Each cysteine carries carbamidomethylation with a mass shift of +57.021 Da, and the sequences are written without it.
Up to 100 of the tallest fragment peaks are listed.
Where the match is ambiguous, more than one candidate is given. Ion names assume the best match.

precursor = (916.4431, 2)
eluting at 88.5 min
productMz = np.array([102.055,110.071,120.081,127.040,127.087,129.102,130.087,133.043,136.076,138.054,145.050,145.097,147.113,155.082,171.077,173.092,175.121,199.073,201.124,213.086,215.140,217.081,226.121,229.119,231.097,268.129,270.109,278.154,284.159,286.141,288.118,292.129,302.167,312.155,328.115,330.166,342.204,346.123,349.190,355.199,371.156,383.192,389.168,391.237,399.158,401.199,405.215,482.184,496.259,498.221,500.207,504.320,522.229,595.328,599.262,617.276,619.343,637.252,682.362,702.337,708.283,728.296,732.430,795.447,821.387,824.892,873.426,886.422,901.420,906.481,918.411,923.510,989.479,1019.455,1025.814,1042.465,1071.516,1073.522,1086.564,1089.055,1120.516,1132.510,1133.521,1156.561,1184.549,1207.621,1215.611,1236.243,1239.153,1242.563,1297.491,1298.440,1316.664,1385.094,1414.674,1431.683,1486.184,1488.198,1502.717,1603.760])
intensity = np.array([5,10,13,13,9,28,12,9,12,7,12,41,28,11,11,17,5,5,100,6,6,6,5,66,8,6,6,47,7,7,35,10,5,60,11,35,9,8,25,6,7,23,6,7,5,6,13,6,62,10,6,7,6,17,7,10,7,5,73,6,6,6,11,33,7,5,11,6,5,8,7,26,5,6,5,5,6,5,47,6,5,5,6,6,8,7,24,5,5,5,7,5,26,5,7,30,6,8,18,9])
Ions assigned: 147.113 = y1 +K | 278.154 = y2 +M | 349.190 = y3 +A | 496.259 = y4 +F | 595.328 = y5 +V | 682.362 = y6 +S | 795.447 = y7 +I | 923.510 = y8 +Q | 1086.564 = y9 +Y | 1215.611 = y10 +E | 1316.664 = y11 +T | 1431.683 = y12 +D | 1502.717 = y13 +A | 1603.760 = y14 +T | 229.119 = b2 +DL | 330.166 = b3 +T | 401.199 = b4 +A | 617.276 = b6 +DT | 129.102 = y1-H2O | 130.087 = y1-NH3 | 906.481 = y8-NH3 | 1414.674 = y12-NH3 | 312.155 = b3-H2O | 383.192 = b4-H2O | 498.221 = b5-H2O | 599.262 = b6-H2O | 1132.510 = b10-H2O | 201.124 = a2 | 302.167 = a3 | 145.097 = TA-CO internal | 155.082 = TA-H2O internal | 173.092 = TA internal | 199.073 = DT-H2O internal | 213.086 = TE-H2O internal | 215.140 = LT internal | 217.081 = DT internal | 231.097 = TE internal | 270.109 = TAD-H2O internal | 288.118 = TAD internal | 292.129 = YQ internal | 328.115 = DTE-H2O internal | 346.123 = DTE internal | 389.168 = TADT internal | 405.215 = YQI internal | 102.055 = imm. E | 120.081 = imm. F | 136.076 = imm. Y | 1133.521 = b10-H2O M+1
Peptide call: DLTADTEYQISVFAMK 0.99
Elemental formula: C81H126N18O28S | Monoisotopic mass: 1830.8710 Da | Matched intensity: 75% | Backbone bonds with an ion: 14 of 15 | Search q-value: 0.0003 | Organism: Mus musculus | Neutral mass: 1830.872 Da | Order taken from the database: D1-L2

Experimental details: Species: Mus musculus. Fibroblast-derived ECM decellularized (Triton X-100, ammonium hydroxide), solubilized in 8 M urea/DTT, deglycosylated, Lys-C/trypsin digested; nanoLC C18 120-min gradient, Orbitrap Velos Pro, data-dependent top-10 HCD. Recorded for this sample: material: extracellular matrix deposited by neonatal dermal fibroblasts; genotype: wild type; extract: decellularized matrix, urea solubilized, deglycosylated, Lys-C/trypsin digest. Enzyme: trypsin. Run on LTQ Orbitrap Velos.